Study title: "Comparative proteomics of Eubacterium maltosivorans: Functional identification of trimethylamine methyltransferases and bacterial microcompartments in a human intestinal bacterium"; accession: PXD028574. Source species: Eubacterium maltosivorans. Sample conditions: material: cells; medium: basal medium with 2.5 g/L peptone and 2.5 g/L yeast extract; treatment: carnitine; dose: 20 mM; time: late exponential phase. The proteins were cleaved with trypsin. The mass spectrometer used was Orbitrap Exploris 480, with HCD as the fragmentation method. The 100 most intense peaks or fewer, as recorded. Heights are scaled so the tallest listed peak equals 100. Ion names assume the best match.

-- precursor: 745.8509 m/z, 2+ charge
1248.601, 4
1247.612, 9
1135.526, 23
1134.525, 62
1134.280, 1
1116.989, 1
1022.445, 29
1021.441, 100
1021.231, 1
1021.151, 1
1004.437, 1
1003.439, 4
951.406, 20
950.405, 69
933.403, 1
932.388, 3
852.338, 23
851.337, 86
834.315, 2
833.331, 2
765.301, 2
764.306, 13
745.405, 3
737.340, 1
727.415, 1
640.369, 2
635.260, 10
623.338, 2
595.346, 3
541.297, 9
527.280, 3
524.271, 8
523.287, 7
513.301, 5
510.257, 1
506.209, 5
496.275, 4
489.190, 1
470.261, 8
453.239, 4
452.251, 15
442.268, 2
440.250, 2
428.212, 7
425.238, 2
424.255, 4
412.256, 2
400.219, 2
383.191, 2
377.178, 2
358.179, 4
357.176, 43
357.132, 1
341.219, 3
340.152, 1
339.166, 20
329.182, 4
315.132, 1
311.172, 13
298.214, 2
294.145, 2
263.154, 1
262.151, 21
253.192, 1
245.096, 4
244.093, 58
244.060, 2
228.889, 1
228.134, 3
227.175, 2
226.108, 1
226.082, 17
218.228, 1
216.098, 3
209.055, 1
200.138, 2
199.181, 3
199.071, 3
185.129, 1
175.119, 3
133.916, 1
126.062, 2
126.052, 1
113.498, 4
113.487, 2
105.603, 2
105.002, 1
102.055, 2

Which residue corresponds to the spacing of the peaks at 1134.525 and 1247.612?
Peak-to-peak difference 113.087; matches leucine or isoleucine (L/I), residue mass 113.084.

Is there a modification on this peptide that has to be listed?
None to report.

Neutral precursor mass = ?
Multiplying (m/z − 1.00728) by 2 gives a neutral mass of 1489.687 Da.

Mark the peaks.
y1+ +R = 175.119 | y2+ +S = 262.151 | y3+ +D = 377.178 | y5+ +EE = 635.260 | y6+ +E = 764.306 | y7+ +S = 851.337 | y8+ +V = 950.405 | y9+ +A = 1021.441 | y10+ +L = 1134.525 | y11+ +I = 1247.612 | b2+ +EN = 244.093 | b3+ +I = 357.176 | b4+ +L = 470.261 | b5+ +A = 541.297 | b6+ +V = 640.369 | y4-NH3+ = 489.190 | y7-H2O+ = 833.331 | y7-NH3+ = 834.315 | y8-H2O+ = 932.388 | y9-H2O+ = 1003.439 | b2-H2O+ = 226.082 | b3-H2O+ = 339.166 | b3-NH3+ = 340.152 | b4-H2O+ = 452.251 | b5-H2O+ = 523.287 | b5-NH3+ = 524.271 | b6-NH3+ = 623.338 | a1+ = 102.055 | a2+ = 216.098 | a3+ = 329.182 | a4+ = 442.268 | a5+ = 513.301 | precursor-NH3++ = 737.340 | int LA = 185.129 | int IL-CO = 199.181 | int NI-CO = 200.138 | int IL = 227.175 | int NI = 228.134 | int ILA = 298.214 | int NIL = 341.219 | int NILA = 412.256 | b2+ M+1 = 245.096 | y2+ M+1 = 263.154 | b3+ M+1 = 358.179 | y7+ M+1 = 852.338 | y8+ M+1 = 951.406 | y9-H2O+ M+1 = 1004.437 | y9+ M+1 = 1022.445 | y10+ M+1 = 1135.526

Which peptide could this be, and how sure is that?
ENILAVSEEEDSR [0.99]

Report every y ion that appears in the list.
y1, y2, y3, y5, y6, y7, y8, y9, y10 and y11.

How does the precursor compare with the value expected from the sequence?
Calculated m/z: 745.8521; error: -1.6 ppm.